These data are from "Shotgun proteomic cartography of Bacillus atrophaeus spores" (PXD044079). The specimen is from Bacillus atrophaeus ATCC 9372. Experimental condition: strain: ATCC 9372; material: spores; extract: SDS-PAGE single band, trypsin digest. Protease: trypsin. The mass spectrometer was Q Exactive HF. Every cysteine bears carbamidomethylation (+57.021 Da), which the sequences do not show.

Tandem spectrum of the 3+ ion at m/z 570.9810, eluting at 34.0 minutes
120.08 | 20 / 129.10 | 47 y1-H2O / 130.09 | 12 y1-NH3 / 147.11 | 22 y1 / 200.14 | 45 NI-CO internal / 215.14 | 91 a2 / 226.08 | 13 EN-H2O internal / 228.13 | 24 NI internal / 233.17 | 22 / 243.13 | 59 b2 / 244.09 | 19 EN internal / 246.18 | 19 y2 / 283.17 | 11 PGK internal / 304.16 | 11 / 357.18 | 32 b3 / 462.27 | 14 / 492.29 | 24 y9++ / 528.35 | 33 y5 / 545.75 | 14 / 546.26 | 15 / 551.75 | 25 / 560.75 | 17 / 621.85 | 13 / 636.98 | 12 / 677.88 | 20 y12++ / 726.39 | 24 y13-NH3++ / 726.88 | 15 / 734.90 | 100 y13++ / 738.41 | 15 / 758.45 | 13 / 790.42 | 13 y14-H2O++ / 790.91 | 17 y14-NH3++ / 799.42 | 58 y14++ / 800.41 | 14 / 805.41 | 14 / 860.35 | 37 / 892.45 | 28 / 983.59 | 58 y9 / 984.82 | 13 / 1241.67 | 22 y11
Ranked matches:
1. IENIEEPKTEPGKVK (high, 99%)
Modified residues: none
Formula: C75H127N19O26
Explained intensity: 71%
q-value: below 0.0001
From protein: Acetoin reductase/2,3-butanediol dehydrogenase (BATR1942_00630, A0ABM5LTJ7)
Residues: 14-28
Measured neutral mass: 1709.921 Da
Order not shown by the fragments: P7-E10, P11-K13